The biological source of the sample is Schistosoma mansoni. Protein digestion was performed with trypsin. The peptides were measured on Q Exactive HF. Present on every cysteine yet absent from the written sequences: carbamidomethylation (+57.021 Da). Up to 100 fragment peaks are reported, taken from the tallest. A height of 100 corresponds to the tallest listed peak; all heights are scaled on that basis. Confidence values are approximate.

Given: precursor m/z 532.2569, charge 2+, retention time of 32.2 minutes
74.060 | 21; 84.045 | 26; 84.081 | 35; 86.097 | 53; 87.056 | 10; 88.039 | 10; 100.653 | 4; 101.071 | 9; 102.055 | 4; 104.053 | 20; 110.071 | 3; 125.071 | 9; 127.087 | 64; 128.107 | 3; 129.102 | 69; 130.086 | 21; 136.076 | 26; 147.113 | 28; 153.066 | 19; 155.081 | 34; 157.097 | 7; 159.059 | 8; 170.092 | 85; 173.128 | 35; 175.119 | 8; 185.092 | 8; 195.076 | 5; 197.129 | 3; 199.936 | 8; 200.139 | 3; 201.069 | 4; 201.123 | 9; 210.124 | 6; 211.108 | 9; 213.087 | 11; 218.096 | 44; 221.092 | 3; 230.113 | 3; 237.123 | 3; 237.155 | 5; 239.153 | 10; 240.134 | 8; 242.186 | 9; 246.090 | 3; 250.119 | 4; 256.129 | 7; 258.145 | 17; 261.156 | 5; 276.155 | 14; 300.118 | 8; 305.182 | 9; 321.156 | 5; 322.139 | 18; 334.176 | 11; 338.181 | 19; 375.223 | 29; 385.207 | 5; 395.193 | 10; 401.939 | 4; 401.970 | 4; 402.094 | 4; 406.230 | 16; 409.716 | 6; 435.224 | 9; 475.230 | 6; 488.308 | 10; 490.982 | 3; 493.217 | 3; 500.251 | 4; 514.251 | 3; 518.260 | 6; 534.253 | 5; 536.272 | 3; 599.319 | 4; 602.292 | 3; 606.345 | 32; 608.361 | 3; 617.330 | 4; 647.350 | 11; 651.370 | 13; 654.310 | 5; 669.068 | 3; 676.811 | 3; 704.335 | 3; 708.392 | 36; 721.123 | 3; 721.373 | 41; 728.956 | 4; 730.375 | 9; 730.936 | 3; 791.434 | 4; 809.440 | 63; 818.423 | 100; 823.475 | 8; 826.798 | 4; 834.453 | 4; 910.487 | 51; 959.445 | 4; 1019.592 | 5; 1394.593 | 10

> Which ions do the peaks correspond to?
147.113 (y1 +K), 305.182 (y3 +SA), 406.230 (y4 +T), 606.345 (y6 +SL), 721.373 (y7 +D), 818.423 (y8 +P), 409.716 (y8(2+)), 246.090 (b2 +NM), 129.102 (y1-H2O), 130.086 (y1-NH3), 200.139 (y2-H2O), 201.123 (y2-NH3), 87.056 (a1), 218.096 (a2), 300.118 (internal-PDS), 514.251 (internal-PDSLT), 74.060 (immonium T), 84.081 (immonium K-NH3), 86.097 (immonium L/I), 88.039 (immonium D), 104.053 (immonium M)

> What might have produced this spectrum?
  NMPDSLTSAK, probability 99%
Further peaks fit a co-eluting peptide: GPTTGYIVEK (2+), giving 155.081 (b2), 256.129 (b3), 276.155 (y2), 375.223 (y3), 488.308 (y4), 651.370 (y5), 708.392 (y6), 809.440 (y7), 910.487 (y8)